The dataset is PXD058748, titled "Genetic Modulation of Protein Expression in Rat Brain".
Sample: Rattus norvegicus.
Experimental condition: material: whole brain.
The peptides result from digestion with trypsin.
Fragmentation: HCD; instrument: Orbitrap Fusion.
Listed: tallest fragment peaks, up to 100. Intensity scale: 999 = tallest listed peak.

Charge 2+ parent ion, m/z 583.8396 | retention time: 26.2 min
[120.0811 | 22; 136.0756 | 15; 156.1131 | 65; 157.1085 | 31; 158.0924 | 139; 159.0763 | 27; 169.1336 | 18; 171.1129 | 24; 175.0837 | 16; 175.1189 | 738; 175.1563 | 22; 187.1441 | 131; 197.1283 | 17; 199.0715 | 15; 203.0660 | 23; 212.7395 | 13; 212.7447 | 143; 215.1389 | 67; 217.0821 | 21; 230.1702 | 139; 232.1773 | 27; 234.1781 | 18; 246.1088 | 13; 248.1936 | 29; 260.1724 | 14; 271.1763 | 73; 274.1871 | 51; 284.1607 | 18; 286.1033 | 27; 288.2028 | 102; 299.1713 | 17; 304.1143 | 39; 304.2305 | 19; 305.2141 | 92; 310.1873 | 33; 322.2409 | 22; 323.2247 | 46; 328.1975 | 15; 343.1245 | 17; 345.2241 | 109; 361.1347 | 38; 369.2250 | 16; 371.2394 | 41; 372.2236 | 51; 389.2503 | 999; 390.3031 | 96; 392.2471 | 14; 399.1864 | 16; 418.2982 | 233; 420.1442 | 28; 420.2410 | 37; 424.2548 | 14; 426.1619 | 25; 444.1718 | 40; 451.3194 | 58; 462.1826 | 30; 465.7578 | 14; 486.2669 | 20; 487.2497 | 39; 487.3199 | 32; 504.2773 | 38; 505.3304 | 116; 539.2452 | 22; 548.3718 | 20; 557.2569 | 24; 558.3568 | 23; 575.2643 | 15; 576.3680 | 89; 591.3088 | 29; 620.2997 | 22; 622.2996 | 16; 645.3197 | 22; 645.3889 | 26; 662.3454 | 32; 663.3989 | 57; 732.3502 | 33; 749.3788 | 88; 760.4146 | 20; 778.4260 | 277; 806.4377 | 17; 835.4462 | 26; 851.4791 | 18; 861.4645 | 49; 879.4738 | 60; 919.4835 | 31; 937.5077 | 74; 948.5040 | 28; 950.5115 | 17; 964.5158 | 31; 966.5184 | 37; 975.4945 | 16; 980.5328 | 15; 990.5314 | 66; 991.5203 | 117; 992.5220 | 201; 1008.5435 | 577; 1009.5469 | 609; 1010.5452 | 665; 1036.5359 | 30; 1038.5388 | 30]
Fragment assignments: y1+ (175.1189), y2+ (288.2028), y3+ (389.2503), y4+ (504.2773), y5+ (591.3088), y6+ (662.3454), y7+ (749.3788), b1+ (418.2982), b2+ (505.3304), b3+ (576.3680), b4+ (663.3989), b5+ (778.4260), b6+ (879.4738), y1-H2O+ (157.1085), y1-NH3+ (158.0924), y2-NH3+ (271.1763), y3-H2O+ (371.2394), y3-NH3+ (372.2236), y4-H2O+ (486.2669), y4-NH3+ (487.2497), y6-NH3+ (645.3197), y7-NH3+ (732.3502), b2-H2O+ (487.3199), b3-H2O+ (558.3568), b4-H2O+ (645.3889), b5-H2O+ (760.4146), b6-H2O+ (861.4645), a1+ (390.3031), a3+ (548.3718), a6+ (851.4791), int. SA (159.0763), int. TL-CO (187.1441), int. TL-H2O (197.1283), int. DT-H2O (199.0715), int. SD (203.0660), int. TL (215.1389), int. DT (217.0821), int. SAS (246.1088), int. SDT-H2O (286.1033), int. SDT (304.1143), int. SASD (361.1347), tag ion (305.2141)
Sequences that fit:
  [TMTpro]-LSASDTLR, high, 99%
Modifications: a TMTpro tag on the N-terminus; Calculated monoisotopic mass: 1165.6627 Da; Precursor mass error: +1.6 ppm; Explained intensity: 51%; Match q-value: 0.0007; Source protein: Alpha-ketoglutarate dehydrogenase subunit 4 (Kgd4, A0A8I6GIV1); Protein's organism: Rattus norvegicus; Order taken from the database: none